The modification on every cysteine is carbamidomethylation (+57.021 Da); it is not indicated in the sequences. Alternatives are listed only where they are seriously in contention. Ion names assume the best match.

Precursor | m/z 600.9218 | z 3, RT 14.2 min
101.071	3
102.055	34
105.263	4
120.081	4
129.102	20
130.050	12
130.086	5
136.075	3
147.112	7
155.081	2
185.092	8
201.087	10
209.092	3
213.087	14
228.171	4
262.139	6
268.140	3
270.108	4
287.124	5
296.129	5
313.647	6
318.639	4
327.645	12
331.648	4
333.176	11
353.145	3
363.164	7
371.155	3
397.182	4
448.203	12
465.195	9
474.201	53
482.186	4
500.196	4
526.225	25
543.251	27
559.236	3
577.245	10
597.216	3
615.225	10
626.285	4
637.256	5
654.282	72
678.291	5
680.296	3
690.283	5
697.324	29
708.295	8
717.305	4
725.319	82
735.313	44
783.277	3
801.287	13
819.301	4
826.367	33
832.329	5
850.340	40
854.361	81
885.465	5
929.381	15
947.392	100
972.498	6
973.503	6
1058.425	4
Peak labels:
147.112,y1+
262.139,y2+
333.176,y3+
448.203,y4+
577.245,y5+
678.291,y6+
735.313,y7+
850.340,y8+
947.392,y9+
474.201,y9++
268.140,b2+
397.182,b3+
526.225,b4+
654.282,b5+
327.645,b5++
725.319,b6+
363.164,b6++
854.361,b7+
129.102,y1-H2O+
130.086,y1-NH3+
559.236,y5-H2O+
717.305,y7-H2O+
832.329,y8-H2O+
929.381,y9-H2O+
465.195,y9-H2O++
1058.425,y10-H2O+
637.256,b5-NH3+
318.639,b5-H2O++
708.295,b6-NH3+
626.285,a5+
697.324,a6+
826.367,a7+
185.092,internal PD-CO
201.087,internal AE
213.087,internal PD
270.108,internal PDG
371.155,internal PDGT
500.196,internal PDGTE
543.251,internal REEQ
615.225,internal PDGTED
101.071,immonium Q
102.055,immonium E
What it could be:
#1 [Gln->pyro-Glu]-QREEQAEPDGTEDADK (prob. 0.99)
Monoisotopic mass: 1799.7446 Da
Explained intensity: 89%
Cleavages seen: 14 of 15
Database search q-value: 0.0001
Species: Homo sapiens

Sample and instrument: The sample originates from Homo sapiens. Sample conditions: material: right atrium biopsy; clinical group: mitral valve regurgitation; fraction: 3. Protein digestion was performed with trypsin. The mass spectrometer used was Q Exactive, with HCD as the fragmentation method.